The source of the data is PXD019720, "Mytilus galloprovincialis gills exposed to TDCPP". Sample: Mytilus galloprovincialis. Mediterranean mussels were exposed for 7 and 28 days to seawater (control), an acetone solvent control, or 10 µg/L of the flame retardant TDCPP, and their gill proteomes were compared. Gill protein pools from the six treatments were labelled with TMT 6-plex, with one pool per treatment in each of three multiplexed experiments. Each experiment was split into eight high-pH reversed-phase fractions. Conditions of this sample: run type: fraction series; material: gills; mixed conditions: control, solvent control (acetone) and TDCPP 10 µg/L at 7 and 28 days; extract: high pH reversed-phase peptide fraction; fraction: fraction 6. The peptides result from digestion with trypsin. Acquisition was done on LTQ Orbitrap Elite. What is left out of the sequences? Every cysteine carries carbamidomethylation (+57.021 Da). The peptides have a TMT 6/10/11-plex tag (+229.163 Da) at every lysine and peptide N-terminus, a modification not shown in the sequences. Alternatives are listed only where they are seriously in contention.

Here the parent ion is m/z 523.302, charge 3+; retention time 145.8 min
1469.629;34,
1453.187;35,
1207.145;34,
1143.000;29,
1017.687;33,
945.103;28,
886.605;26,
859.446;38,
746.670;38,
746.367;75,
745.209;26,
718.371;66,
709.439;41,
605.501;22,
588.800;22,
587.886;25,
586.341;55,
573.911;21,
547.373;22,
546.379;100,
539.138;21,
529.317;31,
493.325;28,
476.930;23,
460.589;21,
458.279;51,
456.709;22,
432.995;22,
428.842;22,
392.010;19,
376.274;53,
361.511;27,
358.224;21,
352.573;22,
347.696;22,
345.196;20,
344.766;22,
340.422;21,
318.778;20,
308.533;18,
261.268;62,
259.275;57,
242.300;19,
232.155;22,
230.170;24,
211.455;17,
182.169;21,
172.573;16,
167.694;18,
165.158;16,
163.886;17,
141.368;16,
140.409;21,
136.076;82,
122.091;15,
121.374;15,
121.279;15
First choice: DLAGCIYGLK
Confidence in the match: 99%
Mods: only the fixed ones; Molecular formula: C65[13C]8H120N14[15N]2O19S; Residues whose order the peaks leave open: G8-L9
Ion assignments: 136.076 -> immonium Y, 230.170 -> tag ion, 345.196 -> b1, 376.274 -> y1, 458.279 -> b2, 529.317 -> b3, 546.379 -> y3, 586.341 -> b4, 709.439 -> y4, 718.371 -> a5, 746.367 -> b5, 859.446 -> b6